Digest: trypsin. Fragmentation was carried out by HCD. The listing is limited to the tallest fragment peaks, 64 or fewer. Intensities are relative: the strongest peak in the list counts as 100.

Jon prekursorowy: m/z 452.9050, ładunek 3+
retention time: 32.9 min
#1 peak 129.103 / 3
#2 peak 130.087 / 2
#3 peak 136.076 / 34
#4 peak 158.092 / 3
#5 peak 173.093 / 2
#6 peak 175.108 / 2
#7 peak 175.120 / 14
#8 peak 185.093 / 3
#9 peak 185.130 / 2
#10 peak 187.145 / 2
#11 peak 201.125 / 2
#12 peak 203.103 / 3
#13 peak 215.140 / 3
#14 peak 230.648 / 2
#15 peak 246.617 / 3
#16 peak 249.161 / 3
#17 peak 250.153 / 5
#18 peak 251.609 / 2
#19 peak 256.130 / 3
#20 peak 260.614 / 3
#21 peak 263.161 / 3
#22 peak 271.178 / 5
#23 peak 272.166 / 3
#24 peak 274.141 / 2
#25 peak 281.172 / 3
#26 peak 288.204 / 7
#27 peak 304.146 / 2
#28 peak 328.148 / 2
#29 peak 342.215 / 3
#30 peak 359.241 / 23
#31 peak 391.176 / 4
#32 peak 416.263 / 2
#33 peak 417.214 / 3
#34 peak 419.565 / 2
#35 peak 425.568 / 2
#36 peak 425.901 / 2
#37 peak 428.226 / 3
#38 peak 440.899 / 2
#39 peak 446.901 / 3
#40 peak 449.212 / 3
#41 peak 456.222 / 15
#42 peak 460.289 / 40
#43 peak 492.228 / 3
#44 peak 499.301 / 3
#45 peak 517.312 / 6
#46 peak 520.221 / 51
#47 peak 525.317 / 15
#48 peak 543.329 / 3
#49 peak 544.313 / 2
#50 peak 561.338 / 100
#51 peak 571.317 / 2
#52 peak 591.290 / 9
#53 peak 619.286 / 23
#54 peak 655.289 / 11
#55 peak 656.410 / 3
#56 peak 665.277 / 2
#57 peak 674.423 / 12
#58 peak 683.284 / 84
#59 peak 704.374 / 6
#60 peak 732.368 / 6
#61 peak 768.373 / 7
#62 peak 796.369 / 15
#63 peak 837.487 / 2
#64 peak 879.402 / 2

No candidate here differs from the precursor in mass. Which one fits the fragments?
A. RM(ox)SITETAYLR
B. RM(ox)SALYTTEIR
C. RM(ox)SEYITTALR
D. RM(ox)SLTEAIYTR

C
Totals of matched b and y ions: 4 for A, 4 for B, 16 for C and 3 for D.

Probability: 99%
Peak identities: 136.076 is imm Y, 158.092 is y1-NH3, 173.093 is internal TA, 175.108 is internal TT-CO, 175.120 is y1, 185.093 is internal TT-H2O, 185.130 is internal AL, 187.145 is internal IT-CO, 203.103 is internal TT, 215.140 is internal IT, 230.648 is y4²⁺, 251.609 is b4-H2O²⁺, 256.130 is internal TTA-H2O, 260.614 is b4²⁺, 271.178 is y2-NH3, 272.166 is y5-H2O²⁺, 274.141 is internal TTA, 281.172 is y5²⁺, 288.204 is y2, 304.146 is b2, 342.215 is y3-NH3, 359.241 is y3, 391.176 is b3, 446.901 is precursor-H2O³⁺, 449.212 is b7²⁺, 456.222 is b4-CH4SO, 460.289 is y4, 492.228 is a4, 520.221 is b4, 543.329 is y5-H2O, 544.313 is y5-NH3, 561.338 is y5, 619.286 is b5-CH4SO, 655.289 is a5, 656.410 is y6-H2O, 665.277 is b5-H2O, 674.423 is y6, 683.284 is b5, 732.368 is b6-CH4SO, 768.373 is a6, 796.369 is b6, 837.487 is y7, 879.402 is b7-H2O